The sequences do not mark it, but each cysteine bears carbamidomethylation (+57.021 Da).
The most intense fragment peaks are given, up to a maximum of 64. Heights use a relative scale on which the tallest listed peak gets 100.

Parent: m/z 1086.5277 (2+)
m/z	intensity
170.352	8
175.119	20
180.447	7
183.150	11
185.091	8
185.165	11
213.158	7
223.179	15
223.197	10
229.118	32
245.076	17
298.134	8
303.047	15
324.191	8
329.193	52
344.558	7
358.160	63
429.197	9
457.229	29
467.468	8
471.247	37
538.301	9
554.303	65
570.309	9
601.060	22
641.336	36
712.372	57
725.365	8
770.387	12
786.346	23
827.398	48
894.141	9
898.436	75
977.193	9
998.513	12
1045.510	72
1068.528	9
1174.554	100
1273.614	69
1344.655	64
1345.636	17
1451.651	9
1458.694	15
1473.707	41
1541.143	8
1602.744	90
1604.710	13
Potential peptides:
1. IDELVEEAVEFADASPQPGR (0.99)
Calculated monoisotopic mass: 2171.0382 Da
Error: +1.2 ppm
Bonds covered: 16 of 19
Observed mass: 2171.041 Da
Order not shown by the fragments: I1-D2, P16-Q17, P18-G19
Fragment assignments:
170.352	8	?
175.119	20	y1
180.447	7	?
183.150	11	?
185.091	8	SP internal
185.165	11	LV-28 internal
213.158	7	LV internal
223.179	15	?
223.197	10	?
229.118	32	b2
245.076	17	DE internal
298.134	8	?
303.047	15	?
324.191	8	?
329.193	52	y3
344.558	7	?
358.160	63	b3
429.197	9	VEEA internal
457.229	29	DELV internal
467.468	8	?
471.247	37	b4
538.301	9	?
554.303	65	y5
570.309	9	b5
601.060	22	?
641.336	36	y6
712.372	57	y7
725.365	8	?
770.387	12	?
786.346	23	?
827.398	48	y8
894.141	9	?
898.436	75	y9
977.193	9	?
998.513	12	b9
1045.510	72	y10
1068.528	9	?
1174.554	100	y11
1273.614	69	y12
1344.655	64	y13
1345.636	17	b12
1451.651	9	?
1458.694	15	?
1473.707	41	y14
1541.143	8	?
1602.744	90	y15
1604.710	13	?

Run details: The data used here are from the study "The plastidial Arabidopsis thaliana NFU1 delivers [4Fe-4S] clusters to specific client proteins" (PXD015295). organism=Arabidopsis thaliana. Experimental condition: material: seedlings; time: 14 days; extract: anti-GFP co-immunoprecipitate. Protein cleavage by trypsin. Instrument: Q Exactive. Peaks come from MaxQuant's processed lists, in which most multiply charged fragments are given as 1+.